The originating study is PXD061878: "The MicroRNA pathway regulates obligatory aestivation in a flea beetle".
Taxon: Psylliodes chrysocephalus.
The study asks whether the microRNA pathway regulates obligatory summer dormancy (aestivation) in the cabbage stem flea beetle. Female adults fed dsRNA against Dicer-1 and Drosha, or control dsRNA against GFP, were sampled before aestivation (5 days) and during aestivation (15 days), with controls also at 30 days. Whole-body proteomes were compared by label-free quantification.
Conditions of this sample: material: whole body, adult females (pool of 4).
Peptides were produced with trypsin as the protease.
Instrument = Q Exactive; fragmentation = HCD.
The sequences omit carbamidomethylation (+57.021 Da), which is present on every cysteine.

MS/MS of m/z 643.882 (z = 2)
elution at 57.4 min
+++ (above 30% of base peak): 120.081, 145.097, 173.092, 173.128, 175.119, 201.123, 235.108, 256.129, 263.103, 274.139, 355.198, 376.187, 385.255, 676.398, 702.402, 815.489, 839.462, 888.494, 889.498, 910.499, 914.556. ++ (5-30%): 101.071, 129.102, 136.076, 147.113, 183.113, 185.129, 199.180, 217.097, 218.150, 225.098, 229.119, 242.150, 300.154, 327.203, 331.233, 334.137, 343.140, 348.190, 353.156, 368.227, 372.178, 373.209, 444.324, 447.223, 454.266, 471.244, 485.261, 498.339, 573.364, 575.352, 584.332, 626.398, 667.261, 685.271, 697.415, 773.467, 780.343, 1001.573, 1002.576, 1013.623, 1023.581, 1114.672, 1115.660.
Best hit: TATVVLEEIIAK
Match confidence: very high, 99%
Other candidates: n/a
Bonds covered: 10 of 11 | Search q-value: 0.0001 | Source protein: Dolichyl-diphosphooligosaccharide--protein glycosyltransferase subunit 1 (PSYICH_LOCUS916, A0A9P0G5B7) | Measured neutral mass: 1285.749 Da | Residues the ladder does not order: T1-A2
Peak identities:
| m/z | ion |
|---|---|
| 914.56 | y8 |
| 815.49 | y7 |
| 173.09 | b2 |
| 256.13 | b3-H2O |
| 145.10 | a2 |
| 355.20 | b4-H2O |
| 274.14 | b3 |
| 201.12 | y2-NH3 |
| 702.40 | y6 |
| 218.15 | y2 |
| 1114.67 | y10 |
| 1013.62 | y9 |
| 331.23 | y3 |
| 372.18 | LEE internal |
| 454.27 | b5-H2O |
| 147.11 | y1 |
| 485.26 | LEEI internal |
| 373.21 | b4 |
| 573.36 | y5 |
| 471.24 | VLEE internal |
| 444.32 | y4 |
| 129.10 | y1-H2O |